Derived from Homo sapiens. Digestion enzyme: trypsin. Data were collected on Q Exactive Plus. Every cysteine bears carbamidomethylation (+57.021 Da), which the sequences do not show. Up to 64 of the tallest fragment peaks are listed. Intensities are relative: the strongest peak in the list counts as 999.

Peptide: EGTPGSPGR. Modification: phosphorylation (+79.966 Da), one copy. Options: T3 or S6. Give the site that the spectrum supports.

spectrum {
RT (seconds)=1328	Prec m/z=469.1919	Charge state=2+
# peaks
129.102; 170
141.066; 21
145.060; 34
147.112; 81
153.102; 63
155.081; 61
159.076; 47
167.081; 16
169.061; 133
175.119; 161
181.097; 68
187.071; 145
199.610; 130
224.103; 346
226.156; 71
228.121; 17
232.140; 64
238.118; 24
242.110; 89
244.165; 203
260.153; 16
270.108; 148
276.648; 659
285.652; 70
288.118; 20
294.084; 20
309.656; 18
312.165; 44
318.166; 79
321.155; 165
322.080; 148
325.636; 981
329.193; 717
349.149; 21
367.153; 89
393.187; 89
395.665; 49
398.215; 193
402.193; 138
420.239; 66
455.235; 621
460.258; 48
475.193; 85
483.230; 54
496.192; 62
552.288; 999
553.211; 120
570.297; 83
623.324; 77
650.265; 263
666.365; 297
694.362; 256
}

S6 accounts for y6(2+) at 325.636, y5 at 553.211 and y6 at 650.265, which T3 cannot do. It sits on S6: EGTPGS[Phospho]PGR.

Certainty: high, 99%
Fragment ions:
- int. PG, 155.081
- a2, 159.076
- b2-H2O, 169.061
- y1, 175.119
- b2, 187.071
- y4-H3PO4(2+), 199.610
- y5-H3PO4(2+), 228.121
- y2, 232.140
- b3-H2O, 270.108
- y6-H3PO4(2+), 276.648
- b3, 288.118
- y3-NH3, 312.165
- int. PGS[Phospho], 322.080
- y6(2+), 325.636
- y3, 329.193
- y7-H2O(2+), 367.153
- y8-H2O(2+), 395.665
- y4-H3PO4, 398.215
- y5-H3PO4, 455.235
- y4, 496.192
- y6-H3PO4, 552.288
- y5, 553.211
- y6, 650.265